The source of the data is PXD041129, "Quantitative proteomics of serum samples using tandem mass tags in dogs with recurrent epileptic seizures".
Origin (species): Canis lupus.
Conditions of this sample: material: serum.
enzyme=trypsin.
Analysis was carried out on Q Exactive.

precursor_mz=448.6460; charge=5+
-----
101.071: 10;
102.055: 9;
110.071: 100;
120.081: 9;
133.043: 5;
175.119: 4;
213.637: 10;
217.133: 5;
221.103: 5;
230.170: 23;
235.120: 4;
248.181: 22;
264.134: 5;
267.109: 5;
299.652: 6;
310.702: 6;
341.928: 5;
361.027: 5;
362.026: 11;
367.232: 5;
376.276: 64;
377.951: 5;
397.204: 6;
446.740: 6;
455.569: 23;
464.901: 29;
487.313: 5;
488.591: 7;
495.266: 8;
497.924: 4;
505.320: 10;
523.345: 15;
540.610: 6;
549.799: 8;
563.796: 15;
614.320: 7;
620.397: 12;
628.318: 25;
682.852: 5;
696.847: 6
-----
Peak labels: 376.276 (y1), 523.345 (y2), 620.397 (y3), 310.702 (y3++), 397.204 (b4++), 446.740 (b5++), 495.266 (b6++), 563.796 (b7++), 628.318 (b8++), 696.847 (b9++), 464.901 (b9+++), 497.924 (b10+++), 540.610 (b11+++), 235.120 (PH internal), 267.109 (HE internal), 101.071 (imm(Q)), 102.055 (imm(E)), 110.071 (imm(H)), 120.081 (imm(F)), 230.170 (tag ion)
Matches:
* (tmt)-DRYEVPHEHVQPFK(tmt): secure
Precursor mass error: -0.7 ppm | Intensity explained: 70% | Order not fixed by the main ion series: D1-E4